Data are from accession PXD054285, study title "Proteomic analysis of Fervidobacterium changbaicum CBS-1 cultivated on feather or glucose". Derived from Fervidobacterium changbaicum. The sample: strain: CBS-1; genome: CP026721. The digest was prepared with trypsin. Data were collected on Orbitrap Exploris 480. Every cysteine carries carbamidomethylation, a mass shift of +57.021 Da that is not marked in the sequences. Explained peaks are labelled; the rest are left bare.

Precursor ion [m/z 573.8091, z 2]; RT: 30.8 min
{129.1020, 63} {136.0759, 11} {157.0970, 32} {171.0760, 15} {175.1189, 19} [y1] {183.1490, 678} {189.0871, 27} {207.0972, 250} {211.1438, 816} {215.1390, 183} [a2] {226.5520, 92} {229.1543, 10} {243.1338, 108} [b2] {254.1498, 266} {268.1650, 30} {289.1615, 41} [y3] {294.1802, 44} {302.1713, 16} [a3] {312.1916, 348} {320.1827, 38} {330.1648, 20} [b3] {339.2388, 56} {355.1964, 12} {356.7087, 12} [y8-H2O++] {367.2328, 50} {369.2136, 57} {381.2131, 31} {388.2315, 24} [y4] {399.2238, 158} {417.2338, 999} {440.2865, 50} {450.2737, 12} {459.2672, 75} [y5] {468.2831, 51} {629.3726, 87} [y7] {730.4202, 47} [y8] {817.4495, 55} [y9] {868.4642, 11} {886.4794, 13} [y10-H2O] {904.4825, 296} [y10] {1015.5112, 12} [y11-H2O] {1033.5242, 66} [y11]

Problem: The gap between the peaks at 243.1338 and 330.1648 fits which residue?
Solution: The spacing comes out at 87.0310. That corresponds to serine (S), residue mass 87.0320.

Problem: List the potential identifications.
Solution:
1. IESSTGIAVGGR (99%)

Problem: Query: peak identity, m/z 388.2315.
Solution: mz=388.2315; ion=y4; description=the last 4 residues (VGGR), charge 1+